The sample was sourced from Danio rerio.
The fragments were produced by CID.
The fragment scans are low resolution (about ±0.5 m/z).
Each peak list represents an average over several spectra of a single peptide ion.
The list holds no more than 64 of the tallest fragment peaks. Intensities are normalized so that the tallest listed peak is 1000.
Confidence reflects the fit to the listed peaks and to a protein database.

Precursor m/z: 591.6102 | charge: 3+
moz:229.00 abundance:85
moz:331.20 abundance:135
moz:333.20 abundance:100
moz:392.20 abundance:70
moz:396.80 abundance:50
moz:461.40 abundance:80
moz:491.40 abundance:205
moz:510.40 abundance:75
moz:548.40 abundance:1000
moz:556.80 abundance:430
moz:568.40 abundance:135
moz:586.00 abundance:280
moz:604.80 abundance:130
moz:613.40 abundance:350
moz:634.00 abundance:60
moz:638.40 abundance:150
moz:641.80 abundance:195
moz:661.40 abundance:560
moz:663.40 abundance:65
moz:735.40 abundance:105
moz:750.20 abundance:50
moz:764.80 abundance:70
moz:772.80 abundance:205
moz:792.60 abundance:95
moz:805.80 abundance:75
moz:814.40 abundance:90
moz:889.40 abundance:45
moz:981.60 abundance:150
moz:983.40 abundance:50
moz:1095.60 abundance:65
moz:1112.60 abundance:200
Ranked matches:
- VEYVFNDNMISQGEK	99%
Monoisotopic mass: 1771.8087 Da
Share of listed intensity explained: 88%
Fragment matches: b2 = 229.00, y6^2 = 331.20, y3 = 333.20, b3 = 392.20, y7^2 = 396.80, y4 = 461.40, b4 or b8^2 = 491.40, y5 = 548.40, b9^2 = 556.80, y10^2 = 568.40, precursor-H2O^3 = 586.00, b10^2 = 613.40, b5 = 638.40, y11^2 = 641.80, y6 = 661.40, b6-NH3 = 735.40, y13^2 = 772.80, y7 = 792.60, y8-NH3 = 889.40, b8 = 981.60, b9-NH3 = 1095.60, b9 = 1112.60